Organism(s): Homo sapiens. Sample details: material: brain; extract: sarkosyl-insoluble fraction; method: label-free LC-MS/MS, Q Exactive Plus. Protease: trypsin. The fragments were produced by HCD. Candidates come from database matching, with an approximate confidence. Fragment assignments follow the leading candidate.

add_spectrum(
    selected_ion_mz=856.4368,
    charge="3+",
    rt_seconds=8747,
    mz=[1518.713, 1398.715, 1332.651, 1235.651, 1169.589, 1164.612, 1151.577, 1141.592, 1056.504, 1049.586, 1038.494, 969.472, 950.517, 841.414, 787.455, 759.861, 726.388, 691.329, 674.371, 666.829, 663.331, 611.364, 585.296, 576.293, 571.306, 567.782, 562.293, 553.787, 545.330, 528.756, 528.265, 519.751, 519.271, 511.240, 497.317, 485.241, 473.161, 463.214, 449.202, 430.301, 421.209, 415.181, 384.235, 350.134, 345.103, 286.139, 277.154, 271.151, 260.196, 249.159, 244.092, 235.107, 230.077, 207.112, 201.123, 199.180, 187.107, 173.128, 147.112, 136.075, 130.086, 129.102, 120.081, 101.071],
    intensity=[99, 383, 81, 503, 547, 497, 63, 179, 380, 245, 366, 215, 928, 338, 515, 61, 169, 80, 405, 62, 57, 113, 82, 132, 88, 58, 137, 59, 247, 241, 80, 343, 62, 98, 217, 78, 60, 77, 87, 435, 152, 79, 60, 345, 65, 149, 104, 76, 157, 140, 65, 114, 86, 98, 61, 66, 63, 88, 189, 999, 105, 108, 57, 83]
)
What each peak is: 136.08 [Y immonium] | 950.52 [y8] | 1169.59 [b11] | 787.46 [y7] | 1235.65 [y11] | 1164.61 [y10] | 430.30 [y4] | 674.37 [y6] | 1398.72 [y12] | 1056.50 [b10] | 1038.49 [b10-H2O] | 350.13 [int(YAD)] | 519.75 [b10-H2O 2+] | 841.41 [b8] | 545.33 [y5] | 1049.59 [y9] | 528.76 [b10 2+] | 497.32 [b5] | 969.47 [b9] | 147.11 [y1] | 1141.59 [a11] | 726.39 [b7] | 260.20 [y2] | 421.21 [b8 2+] | 286.14 [int(ADV)] | 249.16 [int(LY-CO)] | 576.29 [b11-H2O 2+] | 235.11 [int(YA)] | 611.36 [b6] | 129.10 [y1-H2O] | 130.09 [y1-NH3] | 277.15 [int(LY)] | 1518.71 [b14] | 207.11 [int(YA-CO)] | 173.13 [int(SL-CO)] | 449.20 [int(YADV)] | 230.08 [int(ND)] | 101.07 [Q immonium] | 585.30 [b11 2+] | 1332.65 [b12] | 415.18 [int(LEDG)] | 485.24 [b9 2+] | 463.21 [int(LYAD)] | 271.15 [b3] | 345.10 [int(NDD)] | 244.09 [int(DQ)] | 1151.58 [b11-H2O] | 666.83 [b12 2+] | 201.12 [int(SL)] | 759.86 [b14 2+] | 473.16 [int(NDDQ)] | 384.24 [b4]
Possible peptides:
#1 GGRIINDDQSLYADVYLEDGLIK (prob. 0.99)
Modifications: none
Calculated mass: 2566.2915 Da
Error: -1.1 ppm
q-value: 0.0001
Precursor neutral mass: 2566.289 Da
Stretches of unproven order: G1-R3, G20-L21